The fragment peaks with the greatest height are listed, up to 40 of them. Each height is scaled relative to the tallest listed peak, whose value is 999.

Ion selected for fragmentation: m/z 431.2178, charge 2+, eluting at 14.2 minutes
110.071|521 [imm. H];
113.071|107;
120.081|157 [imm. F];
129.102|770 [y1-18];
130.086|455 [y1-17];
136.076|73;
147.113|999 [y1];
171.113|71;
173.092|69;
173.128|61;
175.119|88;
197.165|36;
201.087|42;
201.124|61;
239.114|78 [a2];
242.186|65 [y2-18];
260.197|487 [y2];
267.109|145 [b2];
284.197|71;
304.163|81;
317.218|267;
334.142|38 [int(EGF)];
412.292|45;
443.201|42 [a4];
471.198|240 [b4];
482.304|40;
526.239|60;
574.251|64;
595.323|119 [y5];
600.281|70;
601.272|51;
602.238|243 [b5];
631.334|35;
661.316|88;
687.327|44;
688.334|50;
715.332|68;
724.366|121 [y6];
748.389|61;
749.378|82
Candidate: HEGFMLK
Confidence: confident
Formula: C39H60N10O10S | Mass error: -0.5 ppm | Backbone bonds with an ion: 5 of 6 | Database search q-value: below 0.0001 | Protein match: Oxysterol-binding protein-related protein 6 (OSBPL6, Q9BZF3) | Residues: 89-95 | Protein's organism: Homo sapiens | Precursor neutral mass: 860.421 Da | Residues the ladder does not order: G3-F4

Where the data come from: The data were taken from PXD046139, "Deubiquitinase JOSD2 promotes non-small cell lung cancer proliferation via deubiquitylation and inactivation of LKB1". Species sampled: Homo sapiens. Sample details: material: cell lysate affinity pull-down. Cleaved with trypsin. Mass spectrometer Q Exactive Plus, fragmentation HCD.